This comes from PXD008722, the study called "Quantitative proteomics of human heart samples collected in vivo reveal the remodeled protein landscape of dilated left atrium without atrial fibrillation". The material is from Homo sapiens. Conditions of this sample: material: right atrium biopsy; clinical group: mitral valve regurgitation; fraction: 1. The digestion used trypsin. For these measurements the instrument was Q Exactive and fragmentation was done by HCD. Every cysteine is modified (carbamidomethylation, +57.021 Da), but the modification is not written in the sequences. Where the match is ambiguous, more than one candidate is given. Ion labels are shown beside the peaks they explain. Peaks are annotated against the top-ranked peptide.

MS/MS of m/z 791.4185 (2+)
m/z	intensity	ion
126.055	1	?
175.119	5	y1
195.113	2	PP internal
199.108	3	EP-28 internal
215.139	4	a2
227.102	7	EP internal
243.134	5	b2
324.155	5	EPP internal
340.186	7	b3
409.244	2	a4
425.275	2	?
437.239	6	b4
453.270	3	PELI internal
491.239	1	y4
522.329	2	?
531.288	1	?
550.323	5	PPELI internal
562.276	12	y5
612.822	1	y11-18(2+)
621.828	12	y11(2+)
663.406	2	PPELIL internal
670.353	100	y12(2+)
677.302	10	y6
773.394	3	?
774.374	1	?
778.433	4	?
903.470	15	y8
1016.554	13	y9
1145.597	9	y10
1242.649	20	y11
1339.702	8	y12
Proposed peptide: LEPPELILDANMAR
Estimated probability: 0.99
Alternatives: n/a
PTMs: none
Monoisotopic mass: 1580.8232 Da
Precursor mass error: -0.5 ppm
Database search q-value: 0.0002
Organism: Homo sapiens
Precursor neutral mass: 1580.822 Da